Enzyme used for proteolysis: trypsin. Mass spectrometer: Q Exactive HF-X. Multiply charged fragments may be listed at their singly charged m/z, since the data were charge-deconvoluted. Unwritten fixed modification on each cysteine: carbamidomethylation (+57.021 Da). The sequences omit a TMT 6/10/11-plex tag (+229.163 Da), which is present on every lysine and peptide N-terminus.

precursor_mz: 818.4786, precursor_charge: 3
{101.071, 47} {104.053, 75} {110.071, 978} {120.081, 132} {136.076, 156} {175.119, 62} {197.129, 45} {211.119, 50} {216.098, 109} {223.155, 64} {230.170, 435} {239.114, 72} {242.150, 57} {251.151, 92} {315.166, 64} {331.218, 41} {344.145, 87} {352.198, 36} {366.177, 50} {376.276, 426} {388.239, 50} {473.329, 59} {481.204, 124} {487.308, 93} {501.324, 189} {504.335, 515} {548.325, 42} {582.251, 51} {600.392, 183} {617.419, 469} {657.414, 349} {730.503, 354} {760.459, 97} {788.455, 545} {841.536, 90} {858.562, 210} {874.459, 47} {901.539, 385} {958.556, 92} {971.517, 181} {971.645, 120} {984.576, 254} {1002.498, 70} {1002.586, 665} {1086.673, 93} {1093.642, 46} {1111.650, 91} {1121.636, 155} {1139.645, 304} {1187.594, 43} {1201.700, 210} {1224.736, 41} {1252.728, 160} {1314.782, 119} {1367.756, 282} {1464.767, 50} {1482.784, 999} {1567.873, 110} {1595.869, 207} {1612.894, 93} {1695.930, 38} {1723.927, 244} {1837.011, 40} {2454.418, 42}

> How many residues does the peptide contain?
Number of residues: 18.

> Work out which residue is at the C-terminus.
Lysine, symbol K.

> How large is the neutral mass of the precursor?
2452.414 Da, calculated as (m/z − 1.00728) × 3.

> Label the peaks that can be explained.
376.276 y1 | 504.335 y2 | 617.419 y3 | 730.503 y4 | 858.562 y5 | 971.645 y6 | 1086.673 y7 | 1201.700 y8 | 1314.782 y9 | 331.218 b1 | 388.239 b2 | 501.324 b3 | 600.392 b4 | 657.414 b5 | 788.455 b6 | 901.539 b7 | 1002.586 b8 | 1139.645 b9 | 1252.728 b10 | 1367.756 b11 | 1482.784 b12 | 1595.869 b13 | 1723.927 b14 | 1837.011 b15 | 487.308 y2-NH3 | 841.536 y5-NH3 | 984.576 b8-H2O | 1121.636 b9-H2O | 1464.767 b12-H2O | 473.329 a3 | 760.459 a6 | 1111.650 a9 | 1224.736 a10 | 1567.873 a13 | 1695.930 a14 | 211.119 internal-TH-CO | 223.155 internal-HL-CO | 239.114 internal-TH | 242.150 internal-LQ | 251.151 internal-HL | 344.145 internal-LDD | 352.198 internal-LTH | 366.177 internal-HLD | 481.204 internal-HLDD | 101.071 immonium Q | 104.053 immonium M | 110.071 immonium H | 230.170 intact tag

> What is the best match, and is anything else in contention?
TGLVGMLTHLDDLQLIQK
Match confidence: 0.99

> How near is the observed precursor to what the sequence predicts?
Calc. m/z 818.4782, error +0.4 ppm.

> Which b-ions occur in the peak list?
b1, b2, b3, b4, b5, b6, b7, b8, b9, b10, b11, b12, b13, b14 and b15.

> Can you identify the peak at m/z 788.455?
Peak m/z 788.455 -> b6: the first 6 residues (TGLVGM), charge 1+.